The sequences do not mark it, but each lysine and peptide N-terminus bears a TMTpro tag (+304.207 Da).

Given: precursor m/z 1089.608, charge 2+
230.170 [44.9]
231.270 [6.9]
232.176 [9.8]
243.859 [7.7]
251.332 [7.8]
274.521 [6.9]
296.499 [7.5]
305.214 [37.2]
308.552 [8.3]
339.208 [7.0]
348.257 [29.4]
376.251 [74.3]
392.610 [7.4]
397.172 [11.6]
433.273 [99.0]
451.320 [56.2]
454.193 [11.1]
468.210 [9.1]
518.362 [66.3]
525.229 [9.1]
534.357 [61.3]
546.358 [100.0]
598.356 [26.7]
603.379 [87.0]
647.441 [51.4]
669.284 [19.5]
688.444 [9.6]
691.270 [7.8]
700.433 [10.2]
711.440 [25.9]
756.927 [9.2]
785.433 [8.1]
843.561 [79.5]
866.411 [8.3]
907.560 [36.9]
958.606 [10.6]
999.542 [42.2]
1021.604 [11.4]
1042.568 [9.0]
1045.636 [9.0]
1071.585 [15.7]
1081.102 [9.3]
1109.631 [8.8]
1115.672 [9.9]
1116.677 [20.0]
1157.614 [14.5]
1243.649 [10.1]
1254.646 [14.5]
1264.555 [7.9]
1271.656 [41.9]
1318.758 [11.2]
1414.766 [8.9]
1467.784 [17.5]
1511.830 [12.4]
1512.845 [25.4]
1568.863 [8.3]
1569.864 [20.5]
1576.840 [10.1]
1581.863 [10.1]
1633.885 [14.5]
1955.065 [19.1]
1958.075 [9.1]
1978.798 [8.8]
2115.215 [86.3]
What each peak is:
451.320 y1 +K
598.356 y2 +M[Oxidation]
711.440 y3 +L
907.560 y5 +PV
1021.604 y6 +N
376.251 b1 +A
433.273 b2 +G
546.358 b3 +I
603.379 b4 +G
700.433 b5 +P
999.542 b8 +PSD
1157.614 b10 +AS
1271.656 b11 +N
1467.784 b13 +PV
534.357 y2-CH4SO
647.441 y3-CH4SO
843.561 y5-CH4SO
1115.672 y8-CH4SO
1511.830 y12-CH4SO
1568.863 y13-CH4SO
348.257 a1
518.362 a3
1081.102 precursor-NH3++
397.172 internal-PPSD
468.210 internal-PPSDA
305.214 intact tag
Proposed sequence: AGIGPPSDASNPVLM[Oxidation]K
Probability: 0.99
Also possible: none found
PTMs: oxidation on M15 | Theoretical neutral mass: 2177.2011 Da | Intensity explained: 66% | Bond coverage: 11 of 15 | Protein: Titin (Ttn, A2ASS6) | Position in protein: 22441-22456 | Residues whose order the peaks leave open: P6-D8, A9-S10, P12-V13

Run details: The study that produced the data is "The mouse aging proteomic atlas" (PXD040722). Sampled organism(s): Mus musculus. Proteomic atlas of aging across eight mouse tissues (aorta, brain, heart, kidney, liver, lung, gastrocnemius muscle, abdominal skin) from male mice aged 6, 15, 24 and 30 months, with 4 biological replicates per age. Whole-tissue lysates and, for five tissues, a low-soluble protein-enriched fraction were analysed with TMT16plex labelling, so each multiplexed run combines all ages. Sample details: strain: C57BL/6J; genotype: wild type; mixed in run: ages 6, 15, 24 and 30 months. Proteins were subjected to digestion with trypsin. Mass spectrometer used: Orbitrap Fusion Lumos.